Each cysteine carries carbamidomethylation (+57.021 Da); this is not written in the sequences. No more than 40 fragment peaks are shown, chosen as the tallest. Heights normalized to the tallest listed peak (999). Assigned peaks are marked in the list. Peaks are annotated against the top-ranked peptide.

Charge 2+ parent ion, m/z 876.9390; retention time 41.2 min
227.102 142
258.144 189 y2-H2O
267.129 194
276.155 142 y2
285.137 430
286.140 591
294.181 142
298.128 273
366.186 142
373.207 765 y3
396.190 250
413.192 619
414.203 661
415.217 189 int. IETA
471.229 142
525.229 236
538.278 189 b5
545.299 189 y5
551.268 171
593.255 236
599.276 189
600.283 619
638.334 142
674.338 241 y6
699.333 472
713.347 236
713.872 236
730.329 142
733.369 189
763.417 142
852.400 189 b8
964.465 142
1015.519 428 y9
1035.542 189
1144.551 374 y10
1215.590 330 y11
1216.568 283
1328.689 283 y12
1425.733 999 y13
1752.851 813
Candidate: TPEPLAENNIETAPEK (99%)
Mass error: +3.2 ppm | Matched intensity: 36% | Cleavages seen: 10 of 15 | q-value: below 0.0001 | Precursor neutral mass: 1751.863 Da | Residues whose order the peaks leave open: T1-E3, N9-I10, T12-A13, E15-K16

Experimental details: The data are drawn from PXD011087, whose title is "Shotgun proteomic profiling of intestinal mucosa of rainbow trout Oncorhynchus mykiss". The sample derives from Oncorhynchus mykiss. Sample details: material: posterior intestinal mucosa; treatment: mock exposure (sterile tryptic soya broth); time: 3 days post exposure; extract: FASP tryptic digest. Proteolytic enzyme: trypsin. Instrument of acquisition: TripleTOF 5600.